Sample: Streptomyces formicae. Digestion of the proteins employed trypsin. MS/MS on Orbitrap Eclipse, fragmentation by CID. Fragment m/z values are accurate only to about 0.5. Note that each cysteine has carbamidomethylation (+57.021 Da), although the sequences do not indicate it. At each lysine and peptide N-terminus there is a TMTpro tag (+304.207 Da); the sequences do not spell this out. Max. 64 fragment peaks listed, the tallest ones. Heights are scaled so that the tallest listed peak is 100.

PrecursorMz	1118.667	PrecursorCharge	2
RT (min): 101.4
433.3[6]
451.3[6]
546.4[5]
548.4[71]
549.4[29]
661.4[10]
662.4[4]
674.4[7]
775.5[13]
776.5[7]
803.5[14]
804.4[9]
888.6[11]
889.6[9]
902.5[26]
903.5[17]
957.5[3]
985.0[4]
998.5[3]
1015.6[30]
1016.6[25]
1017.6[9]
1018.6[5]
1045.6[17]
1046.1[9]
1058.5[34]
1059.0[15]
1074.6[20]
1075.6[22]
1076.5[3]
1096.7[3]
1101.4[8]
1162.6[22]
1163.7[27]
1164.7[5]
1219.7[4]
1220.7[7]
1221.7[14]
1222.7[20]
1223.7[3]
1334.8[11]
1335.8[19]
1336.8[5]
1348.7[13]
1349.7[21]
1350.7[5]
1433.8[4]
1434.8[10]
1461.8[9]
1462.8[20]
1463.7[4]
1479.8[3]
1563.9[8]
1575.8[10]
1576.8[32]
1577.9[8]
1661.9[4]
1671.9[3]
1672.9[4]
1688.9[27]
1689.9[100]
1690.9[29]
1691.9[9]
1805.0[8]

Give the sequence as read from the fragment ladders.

Precursor m/z = 1118.667, charge = 2+, neutral mass = 2235.319 Da.

y ions in order from the C-terminus, measured from water plus a proton (19.018):
y1 451.3: +432.3 = K(+304.21)
y2 548.4: +97.1 = P
y3 661.4: +113.0 = L/I
y4 775.5: +114.1 = N
y5 888.6: +113.1 = L/I
y 1074.6: +186.0 = a gap consistent with W, or A + D, or E + G, or S + V
y 1221.7: +147.1 = F
y 1334.8: +113.1 = L/I
Subtracting the last y ion from MH+: 901.5 = residues left unassigned

We read the b series from the N-terminus, starting from a proton (1.007):
b2 546.4: +545.4 = a gap consistent with L/I + Q, after taking off the terminal +304.21
b3 674.4: +128.0 = Q
b4 803.5: +129.1 = E
b5 902.5: +99.0 = V
b6 1015.6: +113.1 = L/I
b7 1162.6: +147.0 = F
b8 1219.7: +57.1 = G
b9 1348.7: +129.0 = E
b10 1461.8: +113.1 = L/I
b11 1575.8: +114.0 = N
b12 1688.9: +113.1 = L/I
What remains between the final b ion and the whole peptide (MH+, less water)? 529.4 = a gap consistent with K(+304.21) + P

These steps get as far as <545.4>QEVLFGELNLPK, leaving the gaps open. Each L may be isoleucine.

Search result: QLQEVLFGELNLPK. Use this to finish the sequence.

- [TMTpro]-QL: calculated 545.350, observed 545.4
Calculated mass 2235.312 Da; observed 2235.319 Da.

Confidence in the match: secure, 99%
Labelled peaks:
  548.4 y2
  1015.6 b6
  549.4 y2 iso1
  1688.9 b12
  902.5 b5
  1016.6 b6 iso1
  1162.6 b7
  1074.6 y7
  903.5 b5 iso1
  803.5 b4
  1221.7 y8
  775.5 y4
  1348.7 b9
  1334.8 y9
  888.6 y5
  661.4 y3
  1575.8 b11
  1461.8 b10
  804.4 b4 iso1
  674.4 b3
  776.5 y4 iso1
  451.3 y1
  546.4 b2
  662.4 y3 iso1
  1219.7 b8
  1672.9 y12-H2O
  1671.9 b12-NH3
  998.5 b6-NH3